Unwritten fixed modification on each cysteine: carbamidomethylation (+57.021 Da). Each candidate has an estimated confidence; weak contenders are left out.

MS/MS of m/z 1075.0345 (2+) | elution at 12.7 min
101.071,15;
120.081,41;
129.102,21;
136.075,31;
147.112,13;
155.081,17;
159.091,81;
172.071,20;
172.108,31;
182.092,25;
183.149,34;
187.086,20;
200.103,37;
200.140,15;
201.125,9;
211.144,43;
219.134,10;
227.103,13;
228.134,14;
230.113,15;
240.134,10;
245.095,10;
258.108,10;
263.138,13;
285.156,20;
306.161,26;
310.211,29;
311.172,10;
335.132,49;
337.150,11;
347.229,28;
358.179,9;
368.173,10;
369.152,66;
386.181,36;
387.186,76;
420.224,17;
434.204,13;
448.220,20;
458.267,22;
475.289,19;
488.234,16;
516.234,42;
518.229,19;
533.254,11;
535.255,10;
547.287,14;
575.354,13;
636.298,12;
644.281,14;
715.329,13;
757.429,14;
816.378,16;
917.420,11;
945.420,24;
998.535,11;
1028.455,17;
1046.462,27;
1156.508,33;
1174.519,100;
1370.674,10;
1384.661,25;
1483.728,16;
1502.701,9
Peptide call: KEEEQATETQPIVYGNLSL
Confidence: 99%
Lower-ranked matches: none found
Mods: none | Calculated monoisotopic mass: 2148.0586 Da | Precursor mass error: -2.0 ppm | Matched intensity: 44% | Bond coverage: 12 of 18 | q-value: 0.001 | Precursor neutral mass: 2148.054 Da
Fragment annotation: 1174.519 is b10; 387.186 is b3; 335.132 is int YGN; 516.234 is b4; 1156.508 is b10-H2O; 136.075 is imm Y; 310.211 is int PIV; 1046.462 is b9; 1384.661 is b12; 945.420 is b8; 448.220 is int YGNL; 285.156 is int GNL; 1028.455 is b9-H2O; 1483.728 is b13; 816.378 is b7; 488.234 is a4; 101.071 is imm Q; 644.281 is b5; 434.204 is int VYGN; 715.329 is b6; 636.298 is b11^2; 917.420 is a8; 240.134 is b2-H2O; 219.134 is y2; 201.125 is y2-H2O

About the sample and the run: The protease here was trypsin. Instrument: Orbitrap Fusion Lumos.